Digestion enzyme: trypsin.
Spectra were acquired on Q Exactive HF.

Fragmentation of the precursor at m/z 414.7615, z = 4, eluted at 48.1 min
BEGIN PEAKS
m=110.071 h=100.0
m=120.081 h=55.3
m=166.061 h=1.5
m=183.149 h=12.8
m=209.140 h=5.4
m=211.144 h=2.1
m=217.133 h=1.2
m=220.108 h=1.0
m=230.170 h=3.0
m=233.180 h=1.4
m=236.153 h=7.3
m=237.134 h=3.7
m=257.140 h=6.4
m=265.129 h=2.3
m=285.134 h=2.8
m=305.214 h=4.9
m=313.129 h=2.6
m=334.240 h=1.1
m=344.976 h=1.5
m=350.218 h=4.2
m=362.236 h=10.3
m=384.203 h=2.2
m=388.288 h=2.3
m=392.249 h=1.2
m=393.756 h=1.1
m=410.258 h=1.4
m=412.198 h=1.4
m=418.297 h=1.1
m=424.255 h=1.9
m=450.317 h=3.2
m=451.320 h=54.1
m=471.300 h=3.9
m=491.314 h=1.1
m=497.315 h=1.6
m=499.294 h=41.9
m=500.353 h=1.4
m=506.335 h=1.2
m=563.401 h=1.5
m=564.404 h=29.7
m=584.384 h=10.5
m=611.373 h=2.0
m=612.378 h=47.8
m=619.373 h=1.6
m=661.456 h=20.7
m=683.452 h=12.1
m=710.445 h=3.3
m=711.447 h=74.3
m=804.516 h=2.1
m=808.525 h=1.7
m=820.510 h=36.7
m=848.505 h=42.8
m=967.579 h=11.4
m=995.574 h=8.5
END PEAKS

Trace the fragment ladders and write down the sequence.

Precursor record: m/z 414.7615 | charge 4+ | neutral mass 1655.017 Da.

y-ion series, C-terminus onward, starting at 19.018 (water plus a proton):
y1 451.320: +432.302 = K(+304.21)
y2 564.404: +113.084 = L/I
y3 661.456: +97.052 = P
y4 808.525: +147.069 = F
The last y ion falls 847.50 short of MH+, which corresponds to residues not identified by this step

With a proton (1.007) as the starting point, the b ladder from the N-terminus reads:
b1 362.236: +361.229 = G with the terminal +304.21
b2 499.294: +137.058 = H
b3 612.378: +113.084 = L/I
b4 711.447: +99.069 = V
b5 848.505: +137.058 = H
b6 995.574: +147.069 = F
MH+ less water exceeds the last b ion by 642.44, corresponding to residues not identified by this step

The matched peptide reads [TMTpro]-GHLVHFPLK[TMTpro] and has a calculated mass of 1655.017 Da. Note that the steps do not separate L from I.

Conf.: 0.99
Fragment annotation: [(451.320, "y1 +K[TMTpro]"), (564.404, "y2 +L"), (661.456, "y3 +P"), (808.525, "y4 +F"), (362.236, "b1 +[TMTpro]-G"), (499.294, "b2 +H"), (612.378, "b3 +L"), (711.447, "b4 +V"), (848.505, "b5 +H"), (995.574, "b6 +F"), (334.240, "a1"), (471.300, "a2"), (584.384, "a3"), (683.452, "a4"), (820.510, "a5"), (967.579, "a6"), (410.258, "p-H2O^4"), (183.149, "int PL-CO"), (209.140, "int VH-CO"), (211.144, "int PL"), (237.134, "int VH"), (257.140, "int HF-CO"), (285.134, "int HF"), (350.218, "int HLV"), (384.203, "int VHF"), (110.071, "H immonium"), (120.081, "F immonium"), (305.214, "whole tag")]